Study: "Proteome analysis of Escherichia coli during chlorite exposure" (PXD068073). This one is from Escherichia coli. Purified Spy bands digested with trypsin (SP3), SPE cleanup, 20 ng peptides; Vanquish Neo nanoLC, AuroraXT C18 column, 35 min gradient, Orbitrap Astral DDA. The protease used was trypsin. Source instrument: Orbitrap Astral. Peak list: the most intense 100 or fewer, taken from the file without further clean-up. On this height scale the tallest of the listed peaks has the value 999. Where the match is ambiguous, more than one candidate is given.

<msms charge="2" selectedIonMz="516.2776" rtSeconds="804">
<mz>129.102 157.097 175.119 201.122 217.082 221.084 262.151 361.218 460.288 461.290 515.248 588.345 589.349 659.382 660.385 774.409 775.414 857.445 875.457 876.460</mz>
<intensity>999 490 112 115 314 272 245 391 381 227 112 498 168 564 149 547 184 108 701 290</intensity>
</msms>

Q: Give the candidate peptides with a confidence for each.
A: GVTDAQVVSR
Confidence: confident, 99%

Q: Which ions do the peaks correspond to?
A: 129.102: a2, 157.097: b2, 175.119: y1, 201.122: int VT, 217.082: int TD, 262.151: y2, 361.218: y3, 460.288: y4, 461.290: y4 isotope, 588.345: y5, 589.349: y5 isotope, 659.382: y6, 660.385: y6 isotope, 774.409: y7, 775.414: y7 isotope, 875.457: y8, 876.460: y8 isotope

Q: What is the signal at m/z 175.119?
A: m/z: 175.119 | Ion: y1 | Description: the last residue (R), charge 1+

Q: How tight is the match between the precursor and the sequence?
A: Using the theoretical m/z of 516.2776, one obtains an error of -0.1 ppm.